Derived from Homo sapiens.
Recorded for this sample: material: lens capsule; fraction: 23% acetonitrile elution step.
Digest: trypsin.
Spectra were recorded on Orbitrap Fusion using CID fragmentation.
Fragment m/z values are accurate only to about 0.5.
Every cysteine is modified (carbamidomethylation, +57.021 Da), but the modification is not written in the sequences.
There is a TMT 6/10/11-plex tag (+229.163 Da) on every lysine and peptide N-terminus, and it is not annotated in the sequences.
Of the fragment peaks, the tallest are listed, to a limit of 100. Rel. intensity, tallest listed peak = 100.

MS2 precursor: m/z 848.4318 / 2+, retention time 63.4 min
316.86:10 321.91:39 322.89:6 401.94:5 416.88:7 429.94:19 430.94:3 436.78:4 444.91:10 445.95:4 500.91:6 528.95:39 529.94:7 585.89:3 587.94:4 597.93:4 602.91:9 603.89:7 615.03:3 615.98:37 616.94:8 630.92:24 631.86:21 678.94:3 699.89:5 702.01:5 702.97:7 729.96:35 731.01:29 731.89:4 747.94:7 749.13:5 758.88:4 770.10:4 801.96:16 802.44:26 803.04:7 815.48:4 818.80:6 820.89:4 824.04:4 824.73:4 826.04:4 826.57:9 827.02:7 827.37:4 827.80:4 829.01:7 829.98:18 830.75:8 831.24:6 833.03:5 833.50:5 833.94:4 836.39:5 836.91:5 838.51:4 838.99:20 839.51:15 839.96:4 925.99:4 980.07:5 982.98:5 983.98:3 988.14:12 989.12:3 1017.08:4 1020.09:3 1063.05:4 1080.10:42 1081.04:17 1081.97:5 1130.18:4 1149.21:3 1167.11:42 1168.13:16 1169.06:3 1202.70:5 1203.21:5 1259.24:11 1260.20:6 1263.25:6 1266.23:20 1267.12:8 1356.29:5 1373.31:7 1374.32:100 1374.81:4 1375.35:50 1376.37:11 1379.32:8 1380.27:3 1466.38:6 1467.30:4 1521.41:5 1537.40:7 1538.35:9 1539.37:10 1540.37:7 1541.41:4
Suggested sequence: SLVSPGSCLEDFR
How sure: secure
Modifications: only the fixed ones; Calculated monoisotopic mass: 1694.8501 Da; Precursor error: -0.6 ppm; Intensity explained: 47%; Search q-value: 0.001; Precursor neutral mass: 1694.849 Da; Cleavage: one end was not made by the enzyme; Order not fixed by the main ion series: S7-C8
Peak annotations: 1374.32 [b11], 1167.11 [y10], 1080.10 [y9], 528.95 [b3], 321.91 [y2], 615.98 [b4], 1266.23 [y11], 429.94 [b2], 1081.04 [y9 M+1], 1168.13 [y10 M+1], 1259.24 [b10], 316.86 [b1], 1379.32 [y12], 1267.12 [y11 M+1], 616.94 [b4 M+1], 529.94 [b3 M+1], 1260.20 [b10 M+1], 500.91 [a3], 982.98 [y8], 401.94 [a2], 1521.41 [b12], 1356.29 [b11-H2O], 436.78 [y3], 1017.08 [b8], 1130.18 [b9], 1063.05 [y9-NH3], 925.99 [y7], 597.93 [b4-H2O], 770.10 [b6], 1149.21 [y10-H2O], 983.98 [y8 M+1], 678.94 [y5], 1380.27 [y12 M+1], 430.94 [b2 M+1]